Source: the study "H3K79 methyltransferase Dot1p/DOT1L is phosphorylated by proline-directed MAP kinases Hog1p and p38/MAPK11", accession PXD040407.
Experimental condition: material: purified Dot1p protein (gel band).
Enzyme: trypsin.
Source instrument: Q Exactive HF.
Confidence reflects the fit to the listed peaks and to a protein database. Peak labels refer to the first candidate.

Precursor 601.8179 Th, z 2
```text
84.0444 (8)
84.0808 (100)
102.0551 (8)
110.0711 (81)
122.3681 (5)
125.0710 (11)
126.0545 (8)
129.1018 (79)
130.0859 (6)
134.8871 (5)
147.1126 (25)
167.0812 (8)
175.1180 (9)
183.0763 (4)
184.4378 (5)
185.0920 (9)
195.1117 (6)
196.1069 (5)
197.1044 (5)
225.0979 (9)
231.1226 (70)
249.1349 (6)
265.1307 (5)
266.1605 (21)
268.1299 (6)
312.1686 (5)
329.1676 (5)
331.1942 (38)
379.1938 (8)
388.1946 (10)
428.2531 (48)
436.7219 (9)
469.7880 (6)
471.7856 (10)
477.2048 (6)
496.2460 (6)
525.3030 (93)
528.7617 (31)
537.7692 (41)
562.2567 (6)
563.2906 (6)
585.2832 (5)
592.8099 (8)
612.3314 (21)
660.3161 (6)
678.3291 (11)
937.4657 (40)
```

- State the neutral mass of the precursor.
  1201.621 Da = 2 × (m/z − 1.00728).

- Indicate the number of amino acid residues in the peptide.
  11 residues.

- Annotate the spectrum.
  84.08 [imm K-NH3] | 525.30 [y5] | 110.07 [imm H] | 129.10 [y1-H2O] | 428.25 [y4] | 537.77 [y10++] | 937.47 [y9] | 331.19 [y3] | 528.76 [b10++] | 147.11 [y1] | 266.16 [b2] | 612.33 [y6] | 678.33 [b6] | 388.19 [b7++] | 185.09 [SP internal] | 225.10 [HS internal] | 436.72 [b8++] | 592.81 [p-H2O++] | 379.19 [b7-H2O++] | 167.08 [SP-H2O internal] | 130.09 [y1-NH3] | 249.13 [b2-NH3] | 195.11 [PP internal] | 660.32 [b6-H2O] | 197.10 [HS-CO internal]

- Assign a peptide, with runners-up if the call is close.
  #1 KHSTHSPPPSK 0.99

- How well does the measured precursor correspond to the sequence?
  Calculated m/z 601.8175 implies an error of +0.7 ppm.

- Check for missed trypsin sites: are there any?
  The enzyme failed to cut after K1, giving a count of 1.

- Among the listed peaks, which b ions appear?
  b2, b6, b7, b8 and b10.